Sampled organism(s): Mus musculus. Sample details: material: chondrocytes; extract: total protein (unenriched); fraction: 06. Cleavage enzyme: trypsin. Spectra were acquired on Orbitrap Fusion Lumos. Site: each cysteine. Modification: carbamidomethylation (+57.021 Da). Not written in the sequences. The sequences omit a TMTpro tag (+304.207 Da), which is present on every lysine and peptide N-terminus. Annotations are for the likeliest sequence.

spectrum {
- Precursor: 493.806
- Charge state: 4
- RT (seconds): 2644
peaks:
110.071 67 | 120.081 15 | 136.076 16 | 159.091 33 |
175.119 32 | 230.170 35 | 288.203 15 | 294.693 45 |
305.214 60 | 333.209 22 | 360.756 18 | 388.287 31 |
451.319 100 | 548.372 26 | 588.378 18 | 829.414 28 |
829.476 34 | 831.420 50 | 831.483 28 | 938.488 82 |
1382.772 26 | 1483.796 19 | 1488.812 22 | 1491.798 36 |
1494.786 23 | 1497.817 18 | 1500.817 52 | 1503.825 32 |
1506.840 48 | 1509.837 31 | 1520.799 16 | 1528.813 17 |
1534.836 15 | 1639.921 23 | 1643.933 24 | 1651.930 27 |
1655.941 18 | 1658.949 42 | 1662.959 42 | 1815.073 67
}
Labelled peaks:
  451.319 y1 +K
  360.756 y3(2+) +LR
  305.214 cleaved tag
Shortlist:
  KEQEELRK (0.90)
Modifications: only the fixed ones
Formula: C68[13C]21H153N17[15N]6O25
Explained intensity: 13%
Bond coverage: 2 of 7
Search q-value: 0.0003
Measured neutral mass: 1971.195 Da
Order not shown by the fragments: K1-E5, L6-R7